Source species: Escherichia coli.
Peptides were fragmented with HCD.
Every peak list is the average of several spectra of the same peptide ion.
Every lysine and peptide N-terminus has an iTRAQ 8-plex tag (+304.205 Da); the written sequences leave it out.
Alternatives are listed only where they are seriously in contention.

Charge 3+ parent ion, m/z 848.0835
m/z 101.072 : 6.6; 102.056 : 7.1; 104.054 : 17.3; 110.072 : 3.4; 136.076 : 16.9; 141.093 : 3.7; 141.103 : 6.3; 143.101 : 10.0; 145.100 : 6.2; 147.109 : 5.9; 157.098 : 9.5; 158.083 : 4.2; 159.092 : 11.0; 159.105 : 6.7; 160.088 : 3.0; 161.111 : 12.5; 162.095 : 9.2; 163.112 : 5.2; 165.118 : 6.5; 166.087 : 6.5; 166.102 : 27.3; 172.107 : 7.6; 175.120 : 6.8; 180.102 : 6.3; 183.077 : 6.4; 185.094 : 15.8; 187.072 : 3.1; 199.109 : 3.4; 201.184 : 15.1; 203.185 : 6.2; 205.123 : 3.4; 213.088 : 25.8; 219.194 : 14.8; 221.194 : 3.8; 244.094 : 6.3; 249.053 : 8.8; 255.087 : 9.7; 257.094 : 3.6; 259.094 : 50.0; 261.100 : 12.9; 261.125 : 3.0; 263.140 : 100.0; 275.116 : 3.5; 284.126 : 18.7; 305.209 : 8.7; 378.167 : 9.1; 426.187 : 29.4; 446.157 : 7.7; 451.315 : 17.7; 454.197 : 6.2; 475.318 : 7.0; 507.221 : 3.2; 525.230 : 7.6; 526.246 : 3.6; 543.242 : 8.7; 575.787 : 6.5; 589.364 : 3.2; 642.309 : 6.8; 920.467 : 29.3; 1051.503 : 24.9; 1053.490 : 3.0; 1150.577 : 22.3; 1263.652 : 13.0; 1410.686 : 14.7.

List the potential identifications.
GINESDMVLM(+15.99)PDASTAVIDPF, 98%

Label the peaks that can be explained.
y2 263.140, b6 920.467, b7 1051.503, b8 1150.577, internal-PDA 284.126, immonium M 104.054, b10 1410.686, b9 1263.652, y3 378.167, internal-PDASTA 543.242, whole tag 305.209, internal-NESD 446.157, immonium E 102.056, b2 475.318, y1 166.087, b3 589.364

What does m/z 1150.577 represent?
The signal at m/z 1150.577 corresponds to b8, namely the first 8 residues (GINESDMV), charge 1+.

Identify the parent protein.
Glutamine synthetase (glnA, P0A9C5), residues 60 to 80.

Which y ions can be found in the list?
y1, y2 and y3.